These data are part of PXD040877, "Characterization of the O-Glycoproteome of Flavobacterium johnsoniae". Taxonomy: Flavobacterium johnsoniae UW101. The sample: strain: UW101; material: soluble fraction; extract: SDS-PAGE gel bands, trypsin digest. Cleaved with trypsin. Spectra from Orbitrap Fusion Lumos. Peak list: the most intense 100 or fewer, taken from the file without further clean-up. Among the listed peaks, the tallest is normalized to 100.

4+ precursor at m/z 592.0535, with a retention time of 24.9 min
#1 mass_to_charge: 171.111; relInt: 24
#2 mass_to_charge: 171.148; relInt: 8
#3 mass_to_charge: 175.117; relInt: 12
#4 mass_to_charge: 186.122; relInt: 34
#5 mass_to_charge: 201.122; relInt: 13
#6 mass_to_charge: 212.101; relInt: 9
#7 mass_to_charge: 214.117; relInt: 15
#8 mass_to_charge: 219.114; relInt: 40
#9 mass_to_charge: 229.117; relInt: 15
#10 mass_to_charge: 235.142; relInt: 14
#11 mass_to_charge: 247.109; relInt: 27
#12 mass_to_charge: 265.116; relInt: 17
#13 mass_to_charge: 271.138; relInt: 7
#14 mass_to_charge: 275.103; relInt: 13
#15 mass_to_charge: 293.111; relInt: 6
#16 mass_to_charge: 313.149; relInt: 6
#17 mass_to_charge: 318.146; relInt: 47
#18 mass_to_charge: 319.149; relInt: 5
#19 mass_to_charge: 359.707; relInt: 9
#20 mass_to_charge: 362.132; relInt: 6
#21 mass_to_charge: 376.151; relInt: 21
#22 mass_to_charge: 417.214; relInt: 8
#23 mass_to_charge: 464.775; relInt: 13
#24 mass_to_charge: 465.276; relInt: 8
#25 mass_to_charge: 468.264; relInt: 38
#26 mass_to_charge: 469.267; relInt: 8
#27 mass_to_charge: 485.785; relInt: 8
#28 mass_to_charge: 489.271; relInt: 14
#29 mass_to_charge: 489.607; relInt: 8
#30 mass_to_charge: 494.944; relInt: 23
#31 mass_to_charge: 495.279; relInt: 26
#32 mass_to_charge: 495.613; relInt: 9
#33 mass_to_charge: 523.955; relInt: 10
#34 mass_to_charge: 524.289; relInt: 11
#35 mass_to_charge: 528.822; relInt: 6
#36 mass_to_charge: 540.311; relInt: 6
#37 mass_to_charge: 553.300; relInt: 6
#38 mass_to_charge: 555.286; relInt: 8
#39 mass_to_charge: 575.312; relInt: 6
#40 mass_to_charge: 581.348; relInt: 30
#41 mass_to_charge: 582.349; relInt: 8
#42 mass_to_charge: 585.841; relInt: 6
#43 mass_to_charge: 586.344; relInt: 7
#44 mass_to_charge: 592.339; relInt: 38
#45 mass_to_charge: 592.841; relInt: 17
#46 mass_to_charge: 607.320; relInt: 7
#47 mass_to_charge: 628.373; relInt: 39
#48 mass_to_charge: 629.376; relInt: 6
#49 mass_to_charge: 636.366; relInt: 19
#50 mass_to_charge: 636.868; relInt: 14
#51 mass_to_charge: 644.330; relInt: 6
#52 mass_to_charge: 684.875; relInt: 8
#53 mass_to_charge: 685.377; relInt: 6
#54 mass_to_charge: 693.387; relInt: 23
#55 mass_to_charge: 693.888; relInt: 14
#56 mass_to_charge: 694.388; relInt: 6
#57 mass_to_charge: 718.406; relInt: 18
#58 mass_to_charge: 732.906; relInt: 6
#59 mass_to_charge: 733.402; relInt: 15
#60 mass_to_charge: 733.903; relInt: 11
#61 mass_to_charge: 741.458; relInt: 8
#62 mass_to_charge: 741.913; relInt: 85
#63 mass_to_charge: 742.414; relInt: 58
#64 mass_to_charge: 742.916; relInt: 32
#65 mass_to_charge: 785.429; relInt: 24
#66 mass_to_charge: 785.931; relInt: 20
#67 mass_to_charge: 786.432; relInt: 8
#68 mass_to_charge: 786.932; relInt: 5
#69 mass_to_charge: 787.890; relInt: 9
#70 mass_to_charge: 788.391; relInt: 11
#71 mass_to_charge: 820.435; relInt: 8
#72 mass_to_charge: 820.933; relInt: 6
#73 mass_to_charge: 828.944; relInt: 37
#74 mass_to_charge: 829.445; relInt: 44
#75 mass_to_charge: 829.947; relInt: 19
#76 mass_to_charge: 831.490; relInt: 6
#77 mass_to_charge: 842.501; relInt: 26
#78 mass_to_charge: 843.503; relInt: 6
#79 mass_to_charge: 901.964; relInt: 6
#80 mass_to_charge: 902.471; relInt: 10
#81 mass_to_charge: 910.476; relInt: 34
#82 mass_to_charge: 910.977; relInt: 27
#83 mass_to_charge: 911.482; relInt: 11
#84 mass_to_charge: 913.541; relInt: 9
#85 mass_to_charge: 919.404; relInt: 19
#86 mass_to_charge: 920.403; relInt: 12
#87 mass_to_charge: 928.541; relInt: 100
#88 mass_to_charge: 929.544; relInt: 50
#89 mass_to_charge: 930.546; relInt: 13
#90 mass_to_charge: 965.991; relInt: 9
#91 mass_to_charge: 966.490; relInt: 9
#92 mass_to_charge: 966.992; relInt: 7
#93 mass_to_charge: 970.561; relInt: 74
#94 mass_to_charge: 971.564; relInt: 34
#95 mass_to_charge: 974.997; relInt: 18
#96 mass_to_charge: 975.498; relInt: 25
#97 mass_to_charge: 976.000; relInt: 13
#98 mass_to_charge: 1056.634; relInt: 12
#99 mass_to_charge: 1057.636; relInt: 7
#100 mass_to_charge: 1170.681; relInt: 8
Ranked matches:
- AVM[Oxidation]VEYSSPNTNKPLHLGHVR - 99%
Elemental formula: C103H165N31O31S; Theoretical neutral mass: 2364.2008 Da; Error: -6.7 ppm; Matched intensity: 75%; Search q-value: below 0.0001; Organism: Flavobacterium johnsoniae; Precursor neutral mass: 2364.185 Da
Peak labels:
b2: 171.11
y1: 175.12
int(VE-CO): 201.12
int(PN): 212.10
int(VM[Oxidation]-CO): 219.11
int(VE): 229.12
int(VM[Oxidation]): 247.11
int(EY-CO): 265.12
int(EY-H2O): 275.10
int(EY): 293.11
int(PNT): 313.15
b3: 318.15
b3 M+1: 319.15
y6++: 359.71
int(M[Oxidation]VE): 376.15
b4: 417.21
y8++: 464.78
y8++ M+1: 465.28
y4: 468.26
y4 M+1: 469.27
y13+++: 494.94
y13+++ M+1: 495.28
y13+++ M+2: 495.61
y14+++: 523.96
y14+++ M+1: 524.29
y9++: 528.82
int(PNTNK): 555.29
y5: 581.35
y5 M+1: 582.35
y10++: 585.84
y10++ M+1: 586.34
y16+++: 607.32
y11++: 636.37
y11++ M+1: 636.87
y12-NH3++: 684.88
y12-NH3++ M+1: 685.38
y12++: 693.39
y12++ M+1: 693.89
y12++ M+2: 694.39
y6: 718.41
y13-H2O++: 732.91
y13-NH3++: 733.40
y13-NH3++ M+1: 733.90
y13++: 741.91
y13++ M+1: 742.41
y13++ M+2: 742.92
y14++: 785.43
y14++ M+1: 785.93
y14++ M+2: 786.43
y14++ M+3: 786.93
y15-NH3++: 820.44
y15-NH3++ M+1: 820.93
y15++: 828.94
y15++ M+1: 829.45
y15++ M+2: 829.95
y7: 831.49
y16-NH3++: 901.96
y16-NH3++ M+1: 902.47
y16++: 910.48
y16++ M+1: 910.98
y16++ M+2: 911.48
y8: 928.54
y8 M+1: 929.54
y8 M+2: 930.55
y17-H2O++: 965.99
y17-H2O++ M+1: 966.49
y17-H2O++ M+2: 966.99
y17++: 975.00
y17++ M+1: 975.50
y17++ M+2: 976.00
y9: 1056.63
y9 M+1: 1057.64
y10: 1170.68
Looks chimeric with: NVGATLPIRDK/2 at m/z 592.34, with b2 214.12, b3 271.14, y5 628.37, y6 741.46, y7 842.50, y8 913.54, y9 970.56